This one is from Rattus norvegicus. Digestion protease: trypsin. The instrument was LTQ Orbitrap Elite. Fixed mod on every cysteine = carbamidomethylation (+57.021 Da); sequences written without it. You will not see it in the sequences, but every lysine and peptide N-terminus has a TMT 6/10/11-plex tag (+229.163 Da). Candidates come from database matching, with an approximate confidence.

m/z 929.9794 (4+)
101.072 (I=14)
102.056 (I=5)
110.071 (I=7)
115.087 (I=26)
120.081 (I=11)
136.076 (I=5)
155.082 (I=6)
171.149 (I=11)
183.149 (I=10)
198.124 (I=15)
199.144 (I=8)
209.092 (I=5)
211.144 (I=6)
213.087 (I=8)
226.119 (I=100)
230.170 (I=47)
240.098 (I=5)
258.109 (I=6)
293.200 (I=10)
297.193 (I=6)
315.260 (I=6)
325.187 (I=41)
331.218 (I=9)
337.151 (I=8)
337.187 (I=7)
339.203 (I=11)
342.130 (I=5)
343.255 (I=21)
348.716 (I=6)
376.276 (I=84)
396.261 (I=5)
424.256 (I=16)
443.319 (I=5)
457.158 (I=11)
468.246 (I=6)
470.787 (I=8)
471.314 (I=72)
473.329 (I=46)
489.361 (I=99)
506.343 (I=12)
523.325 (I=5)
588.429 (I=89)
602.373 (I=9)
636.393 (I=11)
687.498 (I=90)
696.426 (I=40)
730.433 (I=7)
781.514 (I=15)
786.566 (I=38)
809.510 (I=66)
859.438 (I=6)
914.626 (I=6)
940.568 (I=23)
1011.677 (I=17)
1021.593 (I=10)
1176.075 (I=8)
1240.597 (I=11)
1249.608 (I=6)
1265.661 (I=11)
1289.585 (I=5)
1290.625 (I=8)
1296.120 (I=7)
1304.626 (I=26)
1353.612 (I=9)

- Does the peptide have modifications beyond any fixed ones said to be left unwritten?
  Yes, the following: phosphorylation on S13.

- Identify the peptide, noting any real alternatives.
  {"IQPQLPDEDGNES(+79.97)DKEDEQPQVVVLK": 0.99}

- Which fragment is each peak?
  376.276 is y1, 489.361 is y2, 588.429 is y3, 687.498 is y4, 786.566 is y5, 914.626 is y6, 1011.677 is y7, 506.343 is y7++, 343.255 is b1, 471.314 is b2, 696.426 is b4, 809.510 is b5, 1021.593 is b7, 1265.661 is b9, 1289.585 is b18++, 1353.612 is b19++, 1176.075 is b17-H3PO4++, 1240.597 is b18-H3PO4++, 1304.626 is b19-H3PO4++, 315.260 is a1, 443.319 is a2, 781.514 is a5, 171.149 is int(VV-CO), 183.149 is int(LP-CO), 198.124 is int(QP-CO), 199.144 is int(VV), 211.144 is int(LP), 213.087 is int(PD), 226.119 is int(QP), 240.098 is int(EQ-H2O), 258.109 is int(EQ), 325.187 is int(PQV), 339.203 is int(PQL), 342.130 is int(PDE), 424.256 is int(PQVV), 457.158 is int(PDED), 523.325 is int(PQVVV), 101.072 is imm Q, 102.056 is imm E, 230.170 is tag ion

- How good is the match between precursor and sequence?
  From the calculated m/z, 929.9773, an error of +2.2 ppm follows.

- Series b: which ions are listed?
  b1, b2, b4, b5, b7, b9, b18 and b19.

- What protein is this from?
  Uncharacterized protein KIAA1143 homolog (Q5RKH3), residues 38 to 63 (shared; other genes: 1).

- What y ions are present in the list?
  y1, y2, y3, y4, y5, y6 and y7.